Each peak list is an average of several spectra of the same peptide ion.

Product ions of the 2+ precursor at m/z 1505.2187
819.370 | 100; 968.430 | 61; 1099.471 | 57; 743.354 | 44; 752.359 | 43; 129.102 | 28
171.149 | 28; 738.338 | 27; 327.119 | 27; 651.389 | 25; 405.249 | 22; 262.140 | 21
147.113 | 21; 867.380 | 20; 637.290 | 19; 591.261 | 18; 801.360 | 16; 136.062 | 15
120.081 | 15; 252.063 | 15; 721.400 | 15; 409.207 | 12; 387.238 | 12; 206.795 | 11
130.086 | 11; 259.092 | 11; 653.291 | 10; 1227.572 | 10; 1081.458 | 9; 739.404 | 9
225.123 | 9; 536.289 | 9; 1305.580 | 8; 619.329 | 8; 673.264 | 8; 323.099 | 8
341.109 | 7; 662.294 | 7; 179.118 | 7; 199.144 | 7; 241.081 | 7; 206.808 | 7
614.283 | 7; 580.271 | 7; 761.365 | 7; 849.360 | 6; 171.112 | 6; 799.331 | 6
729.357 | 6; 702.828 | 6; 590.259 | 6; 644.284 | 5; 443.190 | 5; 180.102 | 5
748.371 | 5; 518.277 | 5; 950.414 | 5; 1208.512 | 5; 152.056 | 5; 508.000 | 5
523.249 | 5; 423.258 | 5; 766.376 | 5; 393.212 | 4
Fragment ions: 147.11 = y1, 262.14 = y2, 409.21 = y3, 523.25 = y4, 580.27 = y5, 637.29 = y6, 738.34 = y7, 867.38 = y8, 968.43 = y9, 1099.47 = y10, 1227.57 = y11, 129.10 = y1-H2O, 130.09 = y1-NH3, 950.41 = y9-H2O, 1081.46 = y10-H2O, 120.08 = imm(F)
Peptide call: GPQLPAPNM(+15.99)LMM(+15.99)DRVVKMTETGGNFDK
How sure: 30%
Other contenders: GPQLPAPNM(+15.99)LM(+15.99)MDRVVKMTETGGNFDK [30%]; GPQLPAPNMLM(+15.99)M(+15.99)DRVVKMTETGGNFDK [30%]
Too few site-determining ions to place the modification firmly.
Protein: 3-hydroxydecanoyl-[acyl-carrier-protein] dehydratase (fabA, P0A6Q3); Residues: 26-52; Protein's organism: Escherichia coli

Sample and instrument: Species: Escherichia coli. Spectra were acquired by HCD fragmentation.